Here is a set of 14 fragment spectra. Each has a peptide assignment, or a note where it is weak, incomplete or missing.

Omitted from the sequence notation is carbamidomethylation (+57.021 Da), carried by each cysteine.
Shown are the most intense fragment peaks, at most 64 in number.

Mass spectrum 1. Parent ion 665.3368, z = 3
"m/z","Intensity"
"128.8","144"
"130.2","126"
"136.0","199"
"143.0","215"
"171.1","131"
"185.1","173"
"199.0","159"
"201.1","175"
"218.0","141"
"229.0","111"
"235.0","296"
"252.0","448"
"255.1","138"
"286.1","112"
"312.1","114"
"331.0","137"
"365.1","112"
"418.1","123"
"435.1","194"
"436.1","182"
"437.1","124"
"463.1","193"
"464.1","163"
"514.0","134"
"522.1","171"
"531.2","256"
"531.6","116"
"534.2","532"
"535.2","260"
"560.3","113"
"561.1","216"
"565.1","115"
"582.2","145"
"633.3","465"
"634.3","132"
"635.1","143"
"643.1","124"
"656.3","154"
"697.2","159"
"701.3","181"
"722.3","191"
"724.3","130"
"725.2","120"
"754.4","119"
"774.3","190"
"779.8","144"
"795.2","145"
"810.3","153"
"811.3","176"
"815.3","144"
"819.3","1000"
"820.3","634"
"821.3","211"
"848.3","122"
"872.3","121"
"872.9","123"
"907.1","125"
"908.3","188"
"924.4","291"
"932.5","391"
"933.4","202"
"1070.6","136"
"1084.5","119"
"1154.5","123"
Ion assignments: immonium Y = 136.0, y3^2 = 218.0, b2-17 = 235.0, b2 = 252.0, b3 = 365.1, y3-17 = 418.1, y3 = 435.1, b4-17 or b8^2 = 463.1, b9-18^2 = 522.1, b9^2 = 531.2, y4 = 534.2, y5 = 633.3, y5+i = 634.3, y11^2 = 701.3, b6 = 722.3, b13^2 = 779.8, y13^2 = 815.3, y6 = 819.3, y6+i = 820.3, b8 = 924.4, y7 = 932.5, y7+i = 933.4
First choice: NHLDLESDHLWVVYPR at M+1, firm
Protein's organism: Trichodesmium erythraeum; Residues the ladder does not order: N1-H2, D4-L5, S7-D8, Y14-R16

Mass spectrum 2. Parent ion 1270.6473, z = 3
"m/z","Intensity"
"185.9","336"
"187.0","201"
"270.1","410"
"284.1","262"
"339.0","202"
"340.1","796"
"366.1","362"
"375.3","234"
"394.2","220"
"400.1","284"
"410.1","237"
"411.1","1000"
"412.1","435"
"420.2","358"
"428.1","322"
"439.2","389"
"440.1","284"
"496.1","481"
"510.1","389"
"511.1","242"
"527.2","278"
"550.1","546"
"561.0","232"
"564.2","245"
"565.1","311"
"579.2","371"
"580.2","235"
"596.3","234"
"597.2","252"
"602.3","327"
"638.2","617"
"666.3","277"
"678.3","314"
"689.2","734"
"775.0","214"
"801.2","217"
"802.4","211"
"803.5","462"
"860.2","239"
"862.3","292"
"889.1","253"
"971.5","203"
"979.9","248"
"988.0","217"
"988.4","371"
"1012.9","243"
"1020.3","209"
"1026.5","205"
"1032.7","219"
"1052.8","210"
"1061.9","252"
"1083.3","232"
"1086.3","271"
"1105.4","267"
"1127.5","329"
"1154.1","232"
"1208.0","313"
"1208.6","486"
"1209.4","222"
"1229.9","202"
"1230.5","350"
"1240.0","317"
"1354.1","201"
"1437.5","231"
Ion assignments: b2 = 185.9, b4-18 = 339.0, y3 = 375.3, a5 = 400.1, b5-18 = 410.1, b5-17 = 411.1, b5 = 428.1, b6-17 = 510.1, b6 = 527.2, y11^2 = 564.2, b7-18 = 596.3, b7-17 = 597.2, y6 = 602.3, y7 = 689.2, y18^2 = 971.5, y19^2 = 1020.3, y10 = 1026.5, y29^3 = 1032.7, b11-18 = 1086.3, y21^2 = 1105.4, y11 = 1127.5, y35^3 = 1208.6, y24^2 = 1240.0
First choice: QGNGAVSVIDYPEGPDGLPVLEVM(+15.99)NITSHLSGGILDK at M+2, good
Protein's organism: Trichodesmium erythraeum; Residues the ladder does not order: Q1-G2, N3-A5, S7-V8, I9-E13, G14-D16, G17-L18, V20-I26, S28-L30, G32-I34, L35-K37

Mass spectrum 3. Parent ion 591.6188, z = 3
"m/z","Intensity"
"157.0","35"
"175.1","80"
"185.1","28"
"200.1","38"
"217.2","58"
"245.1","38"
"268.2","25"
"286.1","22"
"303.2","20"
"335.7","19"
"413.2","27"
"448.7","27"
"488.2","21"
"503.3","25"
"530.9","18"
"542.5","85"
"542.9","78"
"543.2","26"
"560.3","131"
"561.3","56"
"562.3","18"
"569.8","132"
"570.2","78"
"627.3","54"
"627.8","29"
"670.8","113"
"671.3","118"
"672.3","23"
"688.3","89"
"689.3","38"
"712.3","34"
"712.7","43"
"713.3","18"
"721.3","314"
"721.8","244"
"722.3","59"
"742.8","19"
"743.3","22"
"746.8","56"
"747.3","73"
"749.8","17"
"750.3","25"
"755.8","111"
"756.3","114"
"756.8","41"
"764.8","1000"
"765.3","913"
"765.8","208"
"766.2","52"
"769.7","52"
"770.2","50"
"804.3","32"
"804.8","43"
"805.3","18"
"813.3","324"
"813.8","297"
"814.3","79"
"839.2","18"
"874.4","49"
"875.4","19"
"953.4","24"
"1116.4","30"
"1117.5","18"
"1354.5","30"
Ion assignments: y1-18 = 157.0, y1 = 175.1, b2 = 245.1, y2-17 = 286.1, y2 = 303.2, y4 = 503.3, y5 = 560.3, y5+i = 561.3, y12^2 or b13-18^2 = 670.8, y6 = 688.3, y6+i = 689.3, y13^2 = 721.3, y14-18^2 = 755.8, y14^2 = 764.8, b7 = 770.2, y15^2 = 813.3, y8 = 874.4, y8+i = 875.4, y10 = 1116.4, y10+i = 1117.5
First choice: FPSTSDLESVQGSIQR with a sodium ion in place of a proton (+21.982 Da); the site is not settled, good
Protein's organism: Trichodesmium erythraeum

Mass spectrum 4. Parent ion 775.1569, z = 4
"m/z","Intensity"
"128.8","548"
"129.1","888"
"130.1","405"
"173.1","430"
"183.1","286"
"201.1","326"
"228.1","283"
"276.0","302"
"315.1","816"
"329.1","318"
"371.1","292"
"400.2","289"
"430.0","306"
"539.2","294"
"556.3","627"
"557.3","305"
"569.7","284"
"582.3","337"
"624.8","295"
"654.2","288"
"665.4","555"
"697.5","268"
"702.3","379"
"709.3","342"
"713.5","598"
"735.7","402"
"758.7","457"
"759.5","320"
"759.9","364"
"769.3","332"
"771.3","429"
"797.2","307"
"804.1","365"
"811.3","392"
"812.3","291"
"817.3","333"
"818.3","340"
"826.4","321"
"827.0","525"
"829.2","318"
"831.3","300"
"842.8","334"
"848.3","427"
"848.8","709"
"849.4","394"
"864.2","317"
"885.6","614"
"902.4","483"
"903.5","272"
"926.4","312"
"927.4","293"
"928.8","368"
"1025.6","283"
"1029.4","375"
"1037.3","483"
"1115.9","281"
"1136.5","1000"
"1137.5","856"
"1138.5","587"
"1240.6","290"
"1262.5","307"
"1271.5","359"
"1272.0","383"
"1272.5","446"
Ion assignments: y1-18 = 129.1, b2 = 228.1, y3 = 315.1, b3 = 329.1, a4 = 400.2, y4 = 430.0, b5-17 = 539.2, b5 = 556.3, b5+i = 557.3, y10^2 = 569.7, b14^2 or y20^3 = 758.7, y15^2 = 848.8, b9 = 926.4, b10 = 1025.6, b19^2 = 1029.4, y18^2 = 1037.3, y23^2 = 1272.0
First choice: KVTVQPGDTVTFKNGM(+15.99)LQPHNVIFN(+0.98)PAK, fair; alternatively KVTVQPGDTVTFKNGM(+15.99)LQPHN(+0.98)VIFNPAK, speculative; alternatively KVTVQPGDTVTFKN(+0.98)GM(+15.99)LQPHNVIFNPAK, speculative
The doubt is over which residue is modified.

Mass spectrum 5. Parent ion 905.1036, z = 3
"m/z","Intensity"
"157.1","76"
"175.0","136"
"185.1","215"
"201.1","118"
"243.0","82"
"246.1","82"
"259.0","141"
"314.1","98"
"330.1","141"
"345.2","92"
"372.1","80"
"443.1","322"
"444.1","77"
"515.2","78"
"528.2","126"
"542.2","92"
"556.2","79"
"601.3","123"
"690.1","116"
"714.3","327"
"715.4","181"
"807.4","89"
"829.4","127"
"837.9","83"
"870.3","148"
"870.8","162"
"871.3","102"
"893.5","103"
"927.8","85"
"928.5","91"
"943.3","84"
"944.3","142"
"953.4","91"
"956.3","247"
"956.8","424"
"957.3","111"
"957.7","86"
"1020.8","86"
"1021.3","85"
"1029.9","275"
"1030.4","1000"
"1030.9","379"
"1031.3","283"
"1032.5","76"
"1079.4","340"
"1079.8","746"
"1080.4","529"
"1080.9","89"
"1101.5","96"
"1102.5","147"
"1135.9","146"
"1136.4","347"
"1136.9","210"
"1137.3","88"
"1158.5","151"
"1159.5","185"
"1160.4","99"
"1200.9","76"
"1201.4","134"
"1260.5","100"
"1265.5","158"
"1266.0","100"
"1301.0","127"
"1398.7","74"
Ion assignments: y1 = 175.0, b2 = 185.1, y2 = 246.1, b3 = 314.1, y3 = 345.2, b4 = 443.1, b4+i = 444.1, a5 = 528.2, b5 = 556.2, y5 = 601.3, y6 = 714.3, y6+i = 715.4, b15^2 = 807.4, y7 = 829.4, y16^2 = 870.8, y17^2 = 927.8, y8 = 943.3, y18^2 = 956.8, y19^2 = 1029.9, y9 = 1030.4, y20^2 = 1079.8, y10 = 1101.5, y21^2 = 1136.4, y11 = 1158.5, y22^2 = 1200.9, y23^2 = 1265.5, y24^2 = 1301.0
First choice: LAEEIVFGDEEVTTGASNDLQQVAR plus a sodium ion in place of a proton (+21.982 Da), site not determined, good
Protein's organism: Trichodesmium erythraeum

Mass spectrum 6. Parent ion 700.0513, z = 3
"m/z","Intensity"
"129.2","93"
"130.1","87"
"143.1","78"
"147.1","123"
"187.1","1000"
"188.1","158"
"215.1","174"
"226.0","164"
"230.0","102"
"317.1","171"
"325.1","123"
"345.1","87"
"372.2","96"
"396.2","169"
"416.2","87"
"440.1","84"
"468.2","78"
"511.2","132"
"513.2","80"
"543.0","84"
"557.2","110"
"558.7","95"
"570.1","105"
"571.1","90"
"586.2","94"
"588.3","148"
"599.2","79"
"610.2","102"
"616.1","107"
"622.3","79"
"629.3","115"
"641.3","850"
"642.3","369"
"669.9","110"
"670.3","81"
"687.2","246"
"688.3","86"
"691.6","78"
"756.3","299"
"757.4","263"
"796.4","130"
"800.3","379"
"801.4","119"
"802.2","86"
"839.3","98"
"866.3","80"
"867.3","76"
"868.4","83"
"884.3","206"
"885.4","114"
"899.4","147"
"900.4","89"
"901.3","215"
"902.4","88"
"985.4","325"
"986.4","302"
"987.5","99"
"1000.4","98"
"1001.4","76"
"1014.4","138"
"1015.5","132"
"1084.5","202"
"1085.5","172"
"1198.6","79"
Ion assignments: y1 = 147.1, a2 = 187.1, b2 = 215.1, y3 = 317.1, y4 = 416.2, b5-18 = 440.1, y10^2 = 543.0, b11^2 = 557.2, b6 = 586.2, y6 = 641.3, y6+i = 642.3, y7 = 756.3, y8-18 = 866.3, y8 = 884.3, y8+i = 885.4, b9 = 901.3, b9+i = 902.4, y9 = 985.4, b10 = 1014.4, y10 = 1084.5, y10+i = 1085.5
First choice: TIAN(+0.98)GKSEVLVTQDPQVAVK, fair

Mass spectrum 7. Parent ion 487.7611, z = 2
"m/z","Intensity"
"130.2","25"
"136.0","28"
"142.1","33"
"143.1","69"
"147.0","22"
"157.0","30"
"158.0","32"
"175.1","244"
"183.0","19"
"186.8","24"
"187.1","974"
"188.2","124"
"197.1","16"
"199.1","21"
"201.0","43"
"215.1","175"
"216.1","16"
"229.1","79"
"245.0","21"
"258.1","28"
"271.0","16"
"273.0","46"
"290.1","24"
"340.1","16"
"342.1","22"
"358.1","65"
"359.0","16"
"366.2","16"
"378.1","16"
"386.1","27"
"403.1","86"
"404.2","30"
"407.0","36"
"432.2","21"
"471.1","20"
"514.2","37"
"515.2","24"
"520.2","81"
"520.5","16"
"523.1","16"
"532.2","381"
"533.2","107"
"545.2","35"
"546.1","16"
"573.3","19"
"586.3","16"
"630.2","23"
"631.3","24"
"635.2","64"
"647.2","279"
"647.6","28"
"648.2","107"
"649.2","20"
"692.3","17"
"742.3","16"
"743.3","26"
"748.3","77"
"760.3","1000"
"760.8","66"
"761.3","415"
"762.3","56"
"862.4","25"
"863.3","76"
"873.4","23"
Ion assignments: y1-18 = 157.0, y1-17 = 158.0, y1 = 175.1, a2 = 187.1, b2-18 = 197.1, b2 = 215.1, y2-17 = 273.0, y2 = 290.1, y3-17 = 386.1, y3 = 403.1, y3+i = 404.2, y4-18 = 514.2, y4 = 532.2, y4+i = 533.2, y5-17 = 630.2, y5 = 647.2, y6-18 = 742.3, y6-17 = 743.3, y6 = 760.3, y7 = 873.4
First choice: TILDELDR, firm
Error: -0.4 ppm; Protein's organism: Trichodesmium erythraeum; Residues the ladder does not order: none

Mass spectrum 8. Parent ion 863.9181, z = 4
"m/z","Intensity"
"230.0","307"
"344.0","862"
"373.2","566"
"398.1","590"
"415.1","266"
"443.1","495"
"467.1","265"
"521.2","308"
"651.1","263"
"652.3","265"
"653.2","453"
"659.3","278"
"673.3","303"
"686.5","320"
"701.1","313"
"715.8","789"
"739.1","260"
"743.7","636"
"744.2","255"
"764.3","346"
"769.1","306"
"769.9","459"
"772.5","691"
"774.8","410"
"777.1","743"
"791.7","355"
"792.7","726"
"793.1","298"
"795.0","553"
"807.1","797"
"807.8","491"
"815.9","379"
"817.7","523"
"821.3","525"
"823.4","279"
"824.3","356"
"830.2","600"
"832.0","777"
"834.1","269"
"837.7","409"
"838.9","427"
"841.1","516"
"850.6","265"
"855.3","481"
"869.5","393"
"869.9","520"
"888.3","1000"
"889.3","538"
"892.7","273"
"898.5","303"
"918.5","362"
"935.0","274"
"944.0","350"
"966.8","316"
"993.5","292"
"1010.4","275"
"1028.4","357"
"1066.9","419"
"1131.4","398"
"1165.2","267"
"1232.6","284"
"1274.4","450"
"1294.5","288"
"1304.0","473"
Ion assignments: b4 = 344.0, y3 = 373.2, b5 = 443.1, y6 = 659.3, y22^3 = 793.1, y9 = 888.3, y9+i = 889.3, y19^2 = 1010.4, y20^2 = 1066.9, y21^2 = 1131.4, y24^2 = 1274.4, y25-17^2 or y25-18^2 = 1294.5
First choice: GGNDVISGFGGNDELYGNRGDDLLKGGDGNDILK at M+1, good
Residues the ladder does not order: G1-D4, I6-G10, G11-N12, Y16-K25, G26-D28, G29-D31, I32-K34

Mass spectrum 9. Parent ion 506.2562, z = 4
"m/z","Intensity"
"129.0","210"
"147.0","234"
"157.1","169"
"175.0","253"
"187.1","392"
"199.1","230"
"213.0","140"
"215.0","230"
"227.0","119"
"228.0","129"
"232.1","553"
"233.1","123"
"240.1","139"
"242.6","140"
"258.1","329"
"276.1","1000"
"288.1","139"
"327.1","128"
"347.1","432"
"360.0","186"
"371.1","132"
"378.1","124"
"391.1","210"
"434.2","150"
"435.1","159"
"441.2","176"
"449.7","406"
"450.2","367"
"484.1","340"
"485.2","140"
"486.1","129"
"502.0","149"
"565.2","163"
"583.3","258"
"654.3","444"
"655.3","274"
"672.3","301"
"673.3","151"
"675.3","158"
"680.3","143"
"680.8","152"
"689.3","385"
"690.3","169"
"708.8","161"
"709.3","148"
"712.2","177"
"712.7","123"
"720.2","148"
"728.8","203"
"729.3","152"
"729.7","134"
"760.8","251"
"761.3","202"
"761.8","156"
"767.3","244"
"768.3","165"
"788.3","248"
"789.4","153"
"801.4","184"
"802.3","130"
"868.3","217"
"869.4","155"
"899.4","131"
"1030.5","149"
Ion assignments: a2 = 147.0, y1 or b2 = 175.0, y2-17 = 215.0, y2 = 232.1, b3-18 = 258.1, b3 = 276.1, y3 = 347.1, b4-18 = 371.1, y4 = 484.1, y4+i = 485.2, y5-18 = 565.2, y5 = 583.3, y6 = 654.3, y13^2 = 712.2, b14^2 = 720.2, y14^2 or b15-18^2 = 760.8, y7 = 767.3, y8 = 868.3, y8+i = 869.4
First choice: SSTIIPDM(+15.99)VGHTIAVHN(+0.98)GR, firm
Error: -2.1 ppm; Protein's organism: Trichodesmium erythraeum; Residues the ladder does not order: S1-T3, I4-P6, D7-H11, G18-R19

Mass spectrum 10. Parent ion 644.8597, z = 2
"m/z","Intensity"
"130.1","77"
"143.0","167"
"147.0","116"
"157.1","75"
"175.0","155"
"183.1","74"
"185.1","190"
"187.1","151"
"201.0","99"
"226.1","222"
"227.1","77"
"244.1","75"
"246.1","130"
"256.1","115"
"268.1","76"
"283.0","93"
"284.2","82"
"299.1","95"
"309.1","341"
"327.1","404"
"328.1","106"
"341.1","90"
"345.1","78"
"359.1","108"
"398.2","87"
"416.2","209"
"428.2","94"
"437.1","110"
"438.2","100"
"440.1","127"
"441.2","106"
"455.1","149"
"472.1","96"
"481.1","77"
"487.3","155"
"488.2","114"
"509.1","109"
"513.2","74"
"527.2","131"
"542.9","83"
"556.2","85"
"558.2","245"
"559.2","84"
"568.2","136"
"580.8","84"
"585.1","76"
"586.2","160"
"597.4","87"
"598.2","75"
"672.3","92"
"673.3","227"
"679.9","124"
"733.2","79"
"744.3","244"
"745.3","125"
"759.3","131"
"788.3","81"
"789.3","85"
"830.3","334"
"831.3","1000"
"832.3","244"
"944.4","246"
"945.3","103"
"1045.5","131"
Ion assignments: y1-17 = 130.1, b2 = 143.0, y1 = 147.0, b3-18 = 226.1, b3 = 244.1, y2 = 246.1, b4-18 = 327.1, y3-18 = 341.1, b4 = 345.1, y3 = 359.1, y4-18 = 398.2, y4 = 416.2, b5-18 = 440.1, y5 = 487.3, b6-18 = 527.2, y6 = 558.2, y6+i = 559.2, y7 = 673.3, y8 = 744.3, y8+i = 745.3, y9 = 831.3, y9+i = 832.3, y10 = 944.4, y10+i = 945.3, y11 = 1045.5
First choice: AATTISAN(+0.98)AAGIVK, good
Error: +1.1 ppm; Protein's organism: Trichodesmium erythraeum; Residues the ladder does not order: none

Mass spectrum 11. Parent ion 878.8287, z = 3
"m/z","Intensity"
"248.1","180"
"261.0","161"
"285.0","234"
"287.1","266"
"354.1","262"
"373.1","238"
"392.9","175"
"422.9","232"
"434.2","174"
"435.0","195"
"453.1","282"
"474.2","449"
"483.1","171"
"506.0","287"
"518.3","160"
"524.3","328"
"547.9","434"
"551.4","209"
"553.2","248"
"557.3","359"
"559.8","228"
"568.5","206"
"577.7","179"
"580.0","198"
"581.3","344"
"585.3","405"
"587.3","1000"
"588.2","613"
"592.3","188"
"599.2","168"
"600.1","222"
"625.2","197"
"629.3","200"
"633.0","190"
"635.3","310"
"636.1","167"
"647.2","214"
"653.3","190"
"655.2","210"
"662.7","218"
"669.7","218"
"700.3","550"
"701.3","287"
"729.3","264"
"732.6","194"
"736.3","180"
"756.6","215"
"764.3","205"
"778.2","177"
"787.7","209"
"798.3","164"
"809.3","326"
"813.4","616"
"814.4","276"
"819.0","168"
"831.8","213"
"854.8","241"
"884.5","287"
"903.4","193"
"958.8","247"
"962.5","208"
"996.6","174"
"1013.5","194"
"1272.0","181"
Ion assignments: y3 = 373.1, y4 = 474.2, b5 = 524.3, y5 = 587.3, b6-18 = 635.3, b6 = 653.3, b12^2 = 669.7, y6 = 700.3, y6+i = 701.3, y7 = 813.4, y7+i = 814.4, y8 = 884.5
First choice: SLPILEQIDIDTNAVQALILTPTR, good
Error: +0.1 ppm; Protein's organism: Trichodesmium erythraeum; Residues the ladder does not order: S1-L5, Q7-T12, N13-Q16, P22-R24

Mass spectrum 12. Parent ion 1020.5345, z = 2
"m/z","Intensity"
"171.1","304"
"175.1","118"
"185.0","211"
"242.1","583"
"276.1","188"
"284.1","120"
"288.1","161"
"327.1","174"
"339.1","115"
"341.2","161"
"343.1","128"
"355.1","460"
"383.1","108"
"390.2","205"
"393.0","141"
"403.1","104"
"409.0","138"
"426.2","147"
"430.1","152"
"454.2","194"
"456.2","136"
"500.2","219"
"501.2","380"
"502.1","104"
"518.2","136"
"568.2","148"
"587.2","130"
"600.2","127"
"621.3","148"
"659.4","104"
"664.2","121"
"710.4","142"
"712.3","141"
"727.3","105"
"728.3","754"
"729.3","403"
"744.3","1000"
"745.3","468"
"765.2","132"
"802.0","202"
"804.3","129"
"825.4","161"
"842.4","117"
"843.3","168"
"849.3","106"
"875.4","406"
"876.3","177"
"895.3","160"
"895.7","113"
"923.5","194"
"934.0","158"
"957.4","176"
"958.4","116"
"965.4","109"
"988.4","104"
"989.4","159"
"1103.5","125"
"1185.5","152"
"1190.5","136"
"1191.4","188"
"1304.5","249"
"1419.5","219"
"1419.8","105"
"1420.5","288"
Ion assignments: -
First choice: no peptide assigned

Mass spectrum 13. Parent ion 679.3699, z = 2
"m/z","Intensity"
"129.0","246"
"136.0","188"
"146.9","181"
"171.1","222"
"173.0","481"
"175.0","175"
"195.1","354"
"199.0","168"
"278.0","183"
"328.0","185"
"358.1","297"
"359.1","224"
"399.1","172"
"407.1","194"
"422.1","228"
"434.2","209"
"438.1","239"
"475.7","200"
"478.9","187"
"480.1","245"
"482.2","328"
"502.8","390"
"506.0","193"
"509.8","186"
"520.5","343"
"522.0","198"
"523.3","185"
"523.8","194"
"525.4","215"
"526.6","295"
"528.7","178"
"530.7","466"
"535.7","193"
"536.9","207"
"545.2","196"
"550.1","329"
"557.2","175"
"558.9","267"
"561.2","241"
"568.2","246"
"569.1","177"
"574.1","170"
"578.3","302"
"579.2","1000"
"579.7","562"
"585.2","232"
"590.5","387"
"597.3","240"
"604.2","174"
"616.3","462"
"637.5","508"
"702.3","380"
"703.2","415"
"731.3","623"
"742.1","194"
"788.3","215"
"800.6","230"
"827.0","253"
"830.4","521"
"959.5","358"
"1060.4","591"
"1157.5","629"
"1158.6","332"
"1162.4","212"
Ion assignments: a2 = 173.0, y1 = 175.0, y3 = 359.1, b4 = 399.1, y8^2 = 480.1, y9^2 = 530.7, y10^2 = 579.2, y5 = 616.3, y6 = 731.3, y7 = 830.4, y8 = 959.5, y9 = 1060.4, y10 = 1157.5, y10+i = 1158.6
First choice: SIPTEVDKEIAR, firm
Error: +0.3 ppm; Protein's organism: Trichodesmium erythraeum; Residues the ladder does not order: S1-I2, K8-E9, I10-A11

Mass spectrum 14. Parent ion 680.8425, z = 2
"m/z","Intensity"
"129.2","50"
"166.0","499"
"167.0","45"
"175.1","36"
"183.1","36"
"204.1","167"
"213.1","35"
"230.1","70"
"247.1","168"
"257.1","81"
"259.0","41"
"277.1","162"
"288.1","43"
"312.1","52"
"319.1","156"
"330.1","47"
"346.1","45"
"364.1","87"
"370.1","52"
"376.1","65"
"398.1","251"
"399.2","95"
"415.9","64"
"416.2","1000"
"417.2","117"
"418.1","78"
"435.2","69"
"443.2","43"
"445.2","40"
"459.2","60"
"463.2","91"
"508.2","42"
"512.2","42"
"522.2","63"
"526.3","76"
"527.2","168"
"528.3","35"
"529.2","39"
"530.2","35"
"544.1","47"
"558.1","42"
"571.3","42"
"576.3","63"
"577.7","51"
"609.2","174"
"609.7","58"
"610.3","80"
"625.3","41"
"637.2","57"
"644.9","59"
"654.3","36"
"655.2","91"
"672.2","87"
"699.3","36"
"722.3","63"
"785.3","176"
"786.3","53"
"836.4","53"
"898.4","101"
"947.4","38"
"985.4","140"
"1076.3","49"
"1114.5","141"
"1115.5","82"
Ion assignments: y2 = 204.1, b2 = 247.1, y3 = 319.1, b3 = 376.1, y4-18 = 398.1, y4-18+i = 399.2, y4 = 416.2, y4+i = 417.2, a4 = 435.2, b4-18 = 445.2, b4 = 463.2, y5-18 = 526.3, y5-17 = 527.2, y5-17+i = 528.3, y5 = 544.1, b5-18 = 558.1, b5 = 576.3, y6-18 = 654.3, y6-17 = 655.2, y6 = 672.2, y7 = 785.3, y7+i = 786.3, y8 = 898.4, y9 = 985.4, y10 = 1114.5, y10+i = 1115.5
First choice: VM(+15.99)ESLIQQPN(+0.98)GK, firm
Error: +0.0 ppm; Protein's organism: Trichodesmium erythraeum; Residues the ladder does not order: V1-M2, G11-K12

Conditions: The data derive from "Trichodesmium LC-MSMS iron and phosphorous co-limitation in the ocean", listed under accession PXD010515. The analysed material came from Trichodesmium erythraeum IMS101. Conditions of this sample: strain: IMS101. The digest was prepared with trypsin. Tandem mass spectra were obtained on Orbitrap Fusion. Low-resolution MS/MS; allow 0.5 m/z on fragment masses.